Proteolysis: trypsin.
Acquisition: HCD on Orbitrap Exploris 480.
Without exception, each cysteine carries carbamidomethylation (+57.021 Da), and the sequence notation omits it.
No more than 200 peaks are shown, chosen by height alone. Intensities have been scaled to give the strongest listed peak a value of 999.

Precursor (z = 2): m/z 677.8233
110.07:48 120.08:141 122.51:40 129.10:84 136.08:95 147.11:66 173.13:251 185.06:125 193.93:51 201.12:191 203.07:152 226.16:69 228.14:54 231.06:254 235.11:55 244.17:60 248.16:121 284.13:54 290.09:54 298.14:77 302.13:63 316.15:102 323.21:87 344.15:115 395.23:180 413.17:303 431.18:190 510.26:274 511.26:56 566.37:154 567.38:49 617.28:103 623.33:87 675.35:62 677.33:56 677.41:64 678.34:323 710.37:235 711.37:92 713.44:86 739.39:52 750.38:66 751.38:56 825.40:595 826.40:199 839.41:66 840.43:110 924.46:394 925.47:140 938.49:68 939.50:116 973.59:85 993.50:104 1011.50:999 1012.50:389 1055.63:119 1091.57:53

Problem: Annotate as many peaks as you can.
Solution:
* 147.11 = y1
* 248.16 = y2
* 395.23 = y3
* 510.26 = y4
* 623.33 = y5
* 710.37 = y6
* 825.40 = y7
* 924.46 = y8
* 1011.50 = y9
* 231.06 = b2
* 344.15 = b3
* 431.18 = b4
* 129.10 = y1-H2O
* 993.50 = y9-H2O
* 413.17 = b4-H2O
* 203.07 = a2
* 316.15 = a3
* 173.13 = internal IS-CO
* 201.12 = internal IS
* 302.13 = internal SVD
* 120.08 = imm F
* 511.26 = y4 isotope
* 711.37 = y6 isotope
* 826.40 = y7 isotope
* 925.47 = y8 isotope
* 1012.50 = y9 isotope

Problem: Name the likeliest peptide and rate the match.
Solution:
1. DDISVDSLDFTK: secure

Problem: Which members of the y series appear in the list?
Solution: y1, y2, y3, y4, y5, y6, y7, y8 and y9.